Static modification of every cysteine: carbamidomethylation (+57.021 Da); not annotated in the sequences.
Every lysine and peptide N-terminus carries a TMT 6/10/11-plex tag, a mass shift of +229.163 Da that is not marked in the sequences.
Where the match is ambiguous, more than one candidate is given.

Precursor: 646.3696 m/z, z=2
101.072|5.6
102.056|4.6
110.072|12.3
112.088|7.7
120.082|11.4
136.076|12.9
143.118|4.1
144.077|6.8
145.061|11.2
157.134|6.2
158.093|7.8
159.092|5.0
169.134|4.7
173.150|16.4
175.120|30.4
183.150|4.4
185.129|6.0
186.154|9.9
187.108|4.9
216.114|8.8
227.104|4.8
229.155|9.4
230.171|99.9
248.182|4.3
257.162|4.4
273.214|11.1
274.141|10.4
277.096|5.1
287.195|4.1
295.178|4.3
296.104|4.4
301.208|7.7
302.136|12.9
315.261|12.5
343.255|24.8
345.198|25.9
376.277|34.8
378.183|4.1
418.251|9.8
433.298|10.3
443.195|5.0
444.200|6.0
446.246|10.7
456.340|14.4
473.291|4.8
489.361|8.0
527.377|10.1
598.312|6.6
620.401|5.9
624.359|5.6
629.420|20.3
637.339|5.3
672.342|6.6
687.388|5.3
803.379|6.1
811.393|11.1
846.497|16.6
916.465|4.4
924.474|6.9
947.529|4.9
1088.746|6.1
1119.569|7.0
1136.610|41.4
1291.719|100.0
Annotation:
- y1 +K, 376.277
- y2 +L, 489.361
- y3 +M, 620.401
- y5 +PE, 846.497
- b1 +D, 345.198
- b2 +T, 446.246
- b4 +PE, 672.342
- b5 +M, 803.379
- b6 +L, 916.465
- a2, 418.251
- immonium E, 102.056
- cleaved tag, 230.171
Leading candidate: DTPEMLK (confidence 0.95)
Monoisotopic mass: 1290.7259 Da
Backbone bonds with an ion: 5 of 6
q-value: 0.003
Organism: Cupriavidus necator
Neutral mass: 1290.725 Da
Peptide ends: one end was not made by the enzyme
Residues the ladder does not order: P3-E4

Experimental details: Derived from Cupriavidus necator H16. Experimental condition: strain: H16; material: cells. The proteins were cleaved with trypsin. Data were collected on Q Exactive. Multiply charged fragments may be listed at their singly charged m/z, since the data were charge-deconvoluted.